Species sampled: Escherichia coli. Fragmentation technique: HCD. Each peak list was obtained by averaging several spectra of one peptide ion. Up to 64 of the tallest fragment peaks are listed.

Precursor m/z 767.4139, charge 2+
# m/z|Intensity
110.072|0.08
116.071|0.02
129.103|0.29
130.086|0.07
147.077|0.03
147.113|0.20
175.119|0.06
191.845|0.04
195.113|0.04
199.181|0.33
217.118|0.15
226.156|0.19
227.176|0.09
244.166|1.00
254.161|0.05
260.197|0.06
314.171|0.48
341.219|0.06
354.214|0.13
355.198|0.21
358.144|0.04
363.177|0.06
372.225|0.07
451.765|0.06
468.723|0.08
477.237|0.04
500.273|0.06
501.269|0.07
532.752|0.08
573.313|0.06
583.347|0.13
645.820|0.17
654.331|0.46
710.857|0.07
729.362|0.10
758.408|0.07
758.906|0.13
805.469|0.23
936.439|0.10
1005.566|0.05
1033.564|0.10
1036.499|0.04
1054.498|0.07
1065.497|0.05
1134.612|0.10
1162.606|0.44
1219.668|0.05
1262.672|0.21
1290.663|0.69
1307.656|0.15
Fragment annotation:
y1 +K 147.113
y2 +P 244.166
y3 +Q 372.225
y4 +E 501.269
y6 +PM 729.362
y10 1054.498
y12 +PR 1307.656
y12 2+ 654.331
b2 +LI 227.176
b8 805.469
b9 2+ +P 451.765
b10 +M 1033.564
b11 +E 1162.606
b12 +Q 1290.663
y1-H2O 129.103
y1-NH3 130.086
y2-H2O 226.156
y3-H2O 354.214
y3-NH3 355.198
y10-H2O 1036.499
a2 199.181
a10 1005.566
a11 1134.612
a12 1262.672
p-H2O 2+ 758.408
p-NH3 2+ 758.906
internal PR 254.161
internal PME 358.144
Proposed peptide: LIPRGPGNPMEQPK
Certainty: confident
Molecular formula: C67H112N20O19S